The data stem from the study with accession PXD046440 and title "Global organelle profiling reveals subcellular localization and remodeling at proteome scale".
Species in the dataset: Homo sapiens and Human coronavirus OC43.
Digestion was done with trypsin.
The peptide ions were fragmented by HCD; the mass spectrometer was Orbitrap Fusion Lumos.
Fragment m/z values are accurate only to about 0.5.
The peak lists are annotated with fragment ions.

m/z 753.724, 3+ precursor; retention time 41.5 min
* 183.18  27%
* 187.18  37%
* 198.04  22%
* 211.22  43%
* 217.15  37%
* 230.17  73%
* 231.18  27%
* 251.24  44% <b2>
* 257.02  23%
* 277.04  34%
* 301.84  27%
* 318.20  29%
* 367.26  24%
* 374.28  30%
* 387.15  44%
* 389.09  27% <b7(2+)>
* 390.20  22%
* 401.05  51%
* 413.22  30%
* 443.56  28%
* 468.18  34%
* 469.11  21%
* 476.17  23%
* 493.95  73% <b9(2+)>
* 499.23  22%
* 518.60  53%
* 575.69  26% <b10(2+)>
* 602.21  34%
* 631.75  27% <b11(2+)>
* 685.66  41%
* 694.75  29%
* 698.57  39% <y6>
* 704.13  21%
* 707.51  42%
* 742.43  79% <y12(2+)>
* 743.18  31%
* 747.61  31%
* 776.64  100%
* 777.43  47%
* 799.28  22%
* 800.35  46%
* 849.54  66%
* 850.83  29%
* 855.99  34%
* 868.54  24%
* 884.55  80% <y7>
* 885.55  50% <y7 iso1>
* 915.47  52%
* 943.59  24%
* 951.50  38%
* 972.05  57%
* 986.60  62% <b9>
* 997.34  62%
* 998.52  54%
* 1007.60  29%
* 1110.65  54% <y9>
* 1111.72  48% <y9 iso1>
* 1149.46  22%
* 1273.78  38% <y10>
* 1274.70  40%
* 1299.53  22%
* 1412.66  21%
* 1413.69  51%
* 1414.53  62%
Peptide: LHQDPGQPLYILWNAHTQK [very high, 99%]
Monoisotopic mass: 2258.1596 Da | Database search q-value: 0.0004 | Protein match: C-myc promoter-binding protein (DENND4A, Q7Z401) | Position in protein: 1727-1745 | Order not fixed by the main ion series: L1-H2, Q3-Q7, P8-L9, N14-K19